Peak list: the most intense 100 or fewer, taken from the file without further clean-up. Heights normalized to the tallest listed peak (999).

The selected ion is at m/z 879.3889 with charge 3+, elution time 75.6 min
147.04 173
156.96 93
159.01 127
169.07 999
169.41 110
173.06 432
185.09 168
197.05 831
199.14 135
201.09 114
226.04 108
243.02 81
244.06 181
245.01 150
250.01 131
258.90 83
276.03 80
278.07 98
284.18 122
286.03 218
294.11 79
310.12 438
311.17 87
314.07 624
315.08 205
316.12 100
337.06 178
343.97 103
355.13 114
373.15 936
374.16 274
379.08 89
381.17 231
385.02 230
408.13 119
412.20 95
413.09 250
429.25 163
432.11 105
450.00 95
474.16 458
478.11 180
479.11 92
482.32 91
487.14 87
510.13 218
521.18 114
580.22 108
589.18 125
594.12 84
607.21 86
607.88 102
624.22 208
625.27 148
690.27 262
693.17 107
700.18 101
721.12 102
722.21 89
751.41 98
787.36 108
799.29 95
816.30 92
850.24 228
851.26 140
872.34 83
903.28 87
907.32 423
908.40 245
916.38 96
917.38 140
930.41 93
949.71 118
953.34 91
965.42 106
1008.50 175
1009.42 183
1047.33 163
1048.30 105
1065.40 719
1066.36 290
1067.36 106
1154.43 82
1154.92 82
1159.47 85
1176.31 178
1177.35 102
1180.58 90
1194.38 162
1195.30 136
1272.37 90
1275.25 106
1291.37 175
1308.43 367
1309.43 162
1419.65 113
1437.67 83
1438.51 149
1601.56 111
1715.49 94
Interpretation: C(pyrocam)GLVPVLAENYENEGTGC(cam)TDTPEK (confidence 75%)
Precursor neutral mass: 2635.145 Da
Fragment ions: y1 = 147.04, a2 = 173.06, b2 = 201.09, y2 = 276.03, a3 = 286.03, b3 = 314.07, y3-18 = 355.13, y3 = 373.15, y3+i = 374.16, b4 = 413.09, y4 = 474.16, b5 = 510.13, y5 = 589.18, y6 = 690.27, y7 = 850.24, y7+i = 851.26, y8 = 907.32, y8+i = 908.40, y9 or a10 = 1008.50, y10-18 = 1047.33, y10-18+i = 1048.30, y10 = 1065.40, y10+i = 1066.36, y11 = 1194.38, y11+i = 1195.30, y12 = 1308.43, y12+i = 1309.43

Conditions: The peptides come from proteins digested with trypsin. Dissociation method: HCD. Fragment masses are of low resolution, good to about 0.5 m/z.